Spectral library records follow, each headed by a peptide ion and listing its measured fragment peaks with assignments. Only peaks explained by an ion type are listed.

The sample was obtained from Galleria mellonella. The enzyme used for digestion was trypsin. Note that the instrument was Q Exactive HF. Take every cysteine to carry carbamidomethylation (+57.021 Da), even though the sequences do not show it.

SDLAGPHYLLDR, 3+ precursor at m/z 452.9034
m/z 201.124: 20 [int DL-CO];
m/z 203.067: 28 [b2];
m/z 207.126: 7 [int PH-CO];
m/z 226.118: 2 [int AGP];
m/z 229.119: 10 [int DL];
m/z 235.120: 19 [int PH];
m/z 242.150: 3 [int LAG];
m/z 249.160: 2 [int YL-CO];
m/z 273.117: 4 [y2-NH3];
m/z 277.153: 3 [int YL];
m/z 288.158: 2 [a3];
m/z 290.144: 7 [y2];
m/z 292.141: 13 [int GPH];
m/z 298.140: 3 [b3-H2O];
m/z 300.157: 2 [int DLA];
m/z 301.130: 9 [int HY];
m/z 316.151: 8 [b3];
m/z 363.178: 6 [int AGPH];
m/z 386.205: 4 [y3-NH3];
m/z 403.231: 14 [y3];
m/z 408.722: 47 [y6^2];
m/z 455.204: 4 [int GPHY];
m/z 457.249: 33 [y7^2];
m/z 476.755: 4 [y8-H2O^2];
m/z 485.760: 40 [y8^2];
m/z 512.273: 4 [y9-H2O^2];
m/z 516.315: 47 [y4];
m/z 521.279: 58 [y9^2];
m/z 577.819: 20 [y10^2];
m/z 635.330: 6 [y11^2];
m/z 679.379: 100 [y5];
m/z 816.438: 42 [y6];
m/z 913.495: 9 [y7];
m/z 970.514: 18 [y8];
m/z 1041.555: 8 [y9]
Match probability: 99%

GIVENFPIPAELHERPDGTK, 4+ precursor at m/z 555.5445
m/z 201.124: 12 [int VE-CO];
m/z 211.145: 6 [int PI];
m/z 226.083: 7 [int EN-H2O];
m/z 229.119: 9 [int VE];
m/z 234.125: 7 [int NF-CO];
m/z 244.093: 9 [int EN];
m/z 245.129: 3 [int FP];
m/z 251.151: 5 [int LH];
m/z 262.120: 4 [int NF];
m/z 267.111: 3 [int HE];
m/z 270.182: 3 [b3];
m/z 298.141: 17 [int PAE];
m/z 305.182: 10 [y3];
m/z 343.161: 10 [int VEN];
m/z 411.226: 4 [int IPAE];
m/z 450.563: 9 [y12^3];
m/z 470.240: 4 [y8^2];
m/z 490.231: 5 [int VENF];
m/z 499.247: 3 [y5-H2O];
m/z 513.262: 4 [b5];
m/z 517.262: 6 [y5];
m/z 548.286: 6 [int PAELH];
m/z 582.792: 4 [y10-NH3^2];
m/z 626.819: 11 [y11^2];
m/z 627.322: 11 [y11^2+i];
m/z 643.313: 8 [b6-NH3];
m/z 660.335: 11 [b6];
m/z 666.337: 12 [y12-H2O^2];
m/z 673.366: 8 [y6];
m/z 675.346: 100 [y12^2];
m/z 780.415: 8 [y14^2];
m/z 802.409: 14 [y7];
m/z 921.446: 4 [y8-H2O];
m/z 939.463: 17 [y8];
m/z 1021.546: 4 [b10-NH3];
m/z 1052.546: 6 [y9];
m/z 1181.596: 5 [y10];
m/z 1252.637: 4 [y11];
m/z 1253.641: 6 [y11+i];
m/z 1349.687: 12 [y12]
Match probability: 99%

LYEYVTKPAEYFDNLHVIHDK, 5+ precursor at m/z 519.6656
m/z 249.160: 100 [a2];
m/z 262.140: 40 [y2];
m/z 277.155: 64 [b2];
m/z 298.140: 42 [int PAE];
m/z 350.219: 14 [int LHV];
m/z 374.710: 19 [y6^2];
m/z 377.147: 13 [int FDN];
m/z 398.242: 8 [int TKPA];
m/z 399.199: 45 [y3];
m/z 406.198: 44 [b3];
m/z 426.237: 14 [int KPAE];
m/z 431.252: 10 [y7^2];
m/z 456.178: 9 [int YEY];
m/z 461.206: 12 [int PAEY];
m/z 488.268: 17 [y8^2];
m/z 512.284: 42 [y4];
m/z 537.274: 13 [y9-NH3^2];
m/z 541.265: 10 [a4];
m/z 545.787: 64 [y9^2];
m/z 566.610: 11 [y14^3];
m/z 569.260: 16 [b4];
m/z 611.355: 39 [y5];
m/z 619.323: 53 [y10^2];
m/z 700.850: 13 [y11^2];
m/z 748.412: 49 [y6];
m/z 756.366: 8 [y12-H2O^2];
m/z 840.420: 15 [y14-H2O^2];
m/z 840.910: 9 [y14-NH3^2];
m/z 849.422: 21 [y14^2];
m/z 849.920: 25 [y14^2+i];
m/z 975.541: 9 [y8];
m/z 1090.573: 10 [y9]
Match probability: 99%

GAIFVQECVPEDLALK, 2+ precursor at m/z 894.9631
m/z 242.151: 64 [b3];
m/z 260.197: 7 [y2];
m/z 331.234: 7 [y3];
m/z 342.130: 19 [int PED];
m/z 357.179: 6 [int VQE];
m/z 361.224: 9 [a4];
m/z 375.203: 13 [int FVQ];
m/z 389.221: 21 [b4];
m/z 418.142: 5 [int QEC];
m/z 444.319: 13 [y4];
m/z 455.215: 10 [int PEDL];
m/z 488.290: 7 [b5];
m/z 517.211: 5 [int VQEC];
m/z 526.255: 19 [int PEDLA];
m/z 559.348: 8 [y5];
m/z 639.336: 9 [int PEDLAL];
m/z 785.443: 100 [y7];
m/z 884.510: 17 [y8];
m/z 1044.537: 32 [y9];
m/z 1155.561: 7 [y10-H2O];
m/z 1156.551: 8 [y10-NH3];
m/z 1173.584: 39 [y10];
m/z 1283.640: 6 [y11-H2O];
m/z 1284.621: 24 [y11-NH3];
m/z 1301.643: 26 [y11];
m/z 1400.721: 18 [y12];
m/z 1547.775: 6 [y13]
Match probability: 99%